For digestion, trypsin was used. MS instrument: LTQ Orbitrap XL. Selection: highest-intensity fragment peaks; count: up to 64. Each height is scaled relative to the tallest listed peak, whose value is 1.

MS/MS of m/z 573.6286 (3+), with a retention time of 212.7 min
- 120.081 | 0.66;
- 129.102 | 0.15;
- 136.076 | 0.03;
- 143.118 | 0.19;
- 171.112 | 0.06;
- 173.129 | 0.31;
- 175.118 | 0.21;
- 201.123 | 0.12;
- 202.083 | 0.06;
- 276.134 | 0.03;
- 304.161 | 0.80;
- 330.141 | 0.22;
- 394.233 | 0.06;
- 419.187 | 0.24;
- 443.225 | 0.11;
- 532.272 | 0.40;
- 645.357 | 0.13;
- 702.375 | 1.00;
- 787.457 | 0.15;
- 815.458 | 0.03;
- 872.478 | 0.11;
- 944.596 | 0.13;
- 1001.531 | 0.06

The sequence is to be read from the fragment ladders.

The neutral mass is 1717.864 Da for the 3+ precursor at m/z 573.6286.

y ions, from the C-terminus, starting at water plus a proton (19.018):
y1 175.118: +156.100 = R
y2 304.161: +129.043 = E
y3 419.187: +115.026 = D
y4 532.272: +113.085 = L/I
y5 645.357: +113.085 = L/I
y6 702.375: +57.018 = G
y7 815.458: +113.083 = L/I
y8 872.478: +57.020 = G
y9 1001.531: +129.053 = E
From the last y ion to the whole peptide (MH+): 717.34 = a gap of unknown composition

Starting from a proton (1.007), the b series reads from the N-terminus:
b2 202.083: +201.076 = a mass that would fit N + S
b3 330.141: +128.058 = Q
b4 443.225: +113.084 = L/I

b 443.225 plus y 1001.531 differs from the neutral mass plus two protons by 275.12 = a mass that would fit F + Q, or K + M(+15.99)

Sequence with mass gaps: [201.076]QL[275.12]EGLGLLDER. L is written for L/I.

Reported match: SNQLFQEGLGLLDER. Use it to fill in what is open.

- SN: calculated 201.075, observed 201.076
- FQ: calculated 275.127, observed 275.12
Total: 1717.864 Da calculated, 1717.864 Da from the precursor.

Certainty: 0.99
Peak assignments: 120.081 immonium F | 143.118 internal GL-CO | 171.112 internal GL | 175.118 y1 | 202.083 b2 | 276.134 internal FQ | 304.161 y2 | 330.141 b3 | 419.187 y3 | 443.225 b4 | 532.272 y4 | 645.357 y5 | 702.375 y6 | 815.458 y7 | 872.478 y8 | 1001.531 y9